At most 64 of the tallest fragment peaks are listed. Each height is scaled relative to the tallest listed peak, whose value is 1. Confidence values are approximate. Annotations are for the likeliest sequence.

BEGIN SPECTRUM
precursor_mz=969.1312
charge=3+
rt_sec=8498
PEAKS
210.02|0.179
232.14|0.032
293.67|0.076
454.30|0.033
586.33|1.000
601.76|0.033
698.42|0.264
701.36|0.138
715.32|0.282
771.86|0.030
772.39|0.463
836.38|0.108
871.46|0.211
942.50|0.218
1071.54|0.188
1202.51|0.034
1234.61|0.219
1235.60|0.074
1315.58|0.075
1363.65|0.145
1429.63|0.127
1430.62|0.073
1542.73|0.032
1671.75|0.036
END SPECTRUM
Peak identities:
| m/z | ion |
|---|---|
| 232.14 | y2 |
| 586.33 | y5 |
| 293.67 | y5 2+ |
| 701.36 | y6 |
| 772.39 | y7 |
| 871.46 | y8 |
| 942.50 | y9 |
| 1071.54 | y10 |
| 1234.61 | y11 |
| 1363.65 | y12 |
| 1202.51 | b11 |
| 601.76 | b11 2+ |
| 1315.58 | b12 |
| 1429.63 | b13 |
| 715.32 | b13 2+ |
| 1542.73 | b14 |
| 771.86 | b14 2+ |
| 1671.75 | b15 |
| 836.38 | b15 2+ |
Peptide: TALNNADHSYDLNIEYEAVADPKEGR
Conf.: 90%
Modifications: none; Chemical formula: C124H189N35O46; Monoisotopic mass: 2904.3526 Da; Bond coverage: 12 of 25; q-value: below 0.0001; Species: Pseudomonas putida; Stretches of unproven order: T1-D11, P22-E24, G25-R26

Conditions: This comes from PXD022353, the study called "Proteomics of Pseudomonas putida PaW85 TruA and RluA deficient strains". The material is from Pseudomonas putida KT2440. Sample conditions: strain: PaW85 (KT2440 isogenic); material: whole cells; genotype: truA deletion; medium: M9 glucose + casamino acids; time: mid-log phase. Cleaved with trypsin. Which instrument? LTQ Orbitrap XL.